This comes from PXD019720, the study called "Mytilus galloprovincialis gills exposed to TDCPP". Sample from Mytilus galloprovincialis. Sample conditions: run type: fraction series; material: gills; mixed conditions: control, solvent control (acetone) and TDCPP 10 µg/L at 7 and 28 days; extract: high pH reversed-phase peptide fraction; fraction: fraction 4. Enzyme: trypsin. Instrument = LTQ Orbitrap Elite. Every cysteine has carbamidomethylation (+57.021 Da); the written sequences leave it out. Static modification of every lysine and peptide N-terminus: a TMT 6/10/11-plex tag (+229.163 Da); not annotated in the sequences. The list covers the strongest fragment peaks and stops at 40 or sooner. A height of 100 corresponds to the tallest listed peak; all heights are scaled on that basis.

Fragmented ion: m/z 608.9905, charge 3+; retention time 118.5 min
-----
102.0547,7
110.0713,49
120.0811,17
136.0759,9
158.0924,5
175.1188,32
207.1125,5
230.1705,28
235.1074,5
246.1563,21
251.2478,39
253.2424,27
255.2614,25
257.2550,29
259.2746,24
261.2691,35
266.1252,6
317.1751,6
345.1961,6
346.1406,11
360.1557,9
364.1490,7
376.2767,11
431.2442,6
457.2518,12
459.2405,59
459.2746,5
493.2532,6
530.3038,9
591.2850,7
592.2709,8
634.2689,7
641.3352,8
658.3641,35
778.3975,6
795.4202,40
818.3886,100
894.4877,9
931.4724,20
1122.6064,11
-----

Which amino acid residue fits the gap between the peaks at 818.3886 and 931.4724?
Observed 113.0838, residue mass 113.0841, matched to leucine or isoleucine (L/I).

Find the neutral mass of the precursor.
Taking the proton mass 1.00728 off the m/z and then multiplying by 3 gives 1823.950 Da.

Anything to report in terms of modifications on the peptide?
The answer is no.

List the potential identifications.
DNPFDLVHQQVQR (near certain)

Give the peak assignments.
immonium H	110.07
immonium F	120.08
y1-NH3	158.09
y1	175.12
tag ion	230.17
internal HQ	266.13
b1	345.20
internal PFD	360.16
a2	431.24
b2	459.24
internal VHQQ	493.25
y4	530.30
y5-NH3	641.34
y5	658.36
y6-NH3	778.40
y6	795.42
b5	818.39
y7	894.49
b6	931.47
y9	1122.61

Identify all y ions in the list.
y1, y4, y5, y6, y7 and y9.